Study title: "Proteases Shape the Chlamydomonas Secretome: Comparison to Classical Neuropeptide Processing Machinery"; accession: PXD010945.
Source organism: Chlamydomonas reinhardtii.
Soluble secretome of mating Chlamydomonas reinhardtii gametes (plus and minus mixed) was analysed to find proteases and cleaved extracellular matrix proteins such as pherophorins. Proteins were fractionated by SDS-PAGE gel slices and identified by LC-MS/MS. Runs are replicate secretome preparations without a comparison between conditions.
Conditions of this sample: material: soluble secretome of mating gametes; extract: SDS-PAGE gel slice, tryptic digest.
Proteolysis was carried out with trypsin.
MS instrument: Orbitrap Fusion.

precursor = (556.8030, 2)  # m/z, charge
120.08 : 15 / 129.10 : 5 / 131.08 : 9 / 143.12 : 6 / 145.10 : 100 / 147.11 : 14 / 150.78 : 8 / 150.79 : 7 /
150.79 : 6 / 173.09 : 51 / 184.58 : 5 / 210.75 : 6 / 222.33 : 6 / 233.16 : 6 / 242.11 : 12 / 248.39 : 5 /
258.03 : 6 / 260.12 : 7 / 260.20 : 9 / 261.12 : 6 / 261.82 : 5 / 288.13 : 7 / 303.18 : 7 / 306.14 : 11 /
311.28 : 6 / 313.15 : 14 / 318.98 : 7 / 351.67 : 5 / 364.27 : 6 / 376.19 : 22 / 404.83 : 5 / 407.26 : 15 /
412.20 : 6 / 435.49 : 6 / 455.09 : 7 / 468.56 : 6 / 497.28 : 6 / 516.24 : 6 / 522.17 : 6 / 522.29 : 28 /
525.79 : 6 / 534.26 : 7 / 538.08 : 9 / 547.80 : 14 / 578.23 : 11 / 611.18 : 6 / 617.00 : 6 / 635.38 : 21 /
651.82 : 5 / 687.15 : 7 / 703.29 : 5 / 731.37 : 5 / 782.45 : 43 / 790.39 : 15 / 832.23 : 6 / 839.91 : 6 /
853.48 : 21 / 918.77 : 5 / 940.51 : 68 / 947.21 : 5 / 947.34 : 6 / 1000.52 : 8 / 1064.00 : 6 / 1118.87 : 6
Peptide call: TASAFLDFLK
Reliability: 99%
Not ruled out: n/a
Mods: none | Precursor mass error: +0.1 ppm | Backbone bonds with an ion: 8 of 9 | Protein's organism: Chlamydomonas reinhardtii
Peak labels: 120.08 -> imm F | 129.10 -> y1-H2O | 145.10 -> a2 | 147.11 -> y1 | 173.09 -> b2 | 242.11 -> b3-H2O | 260.12 -> b3 | 260.20 -> y2 | 288.13 -> int SAF-H2O | 306.14 -> int SAF | 313.15 -> b4-H2O | 376.19 -> int FLD | 407.26 -> y3 | 497.28 -> y9-H2O^2 | 522.29 -> y4 | 547.80 -> parent-H2O^2 | 635.38 -> y5 | 782.45 -> y6 | 853.48 -> y7 | 940.51 -> y8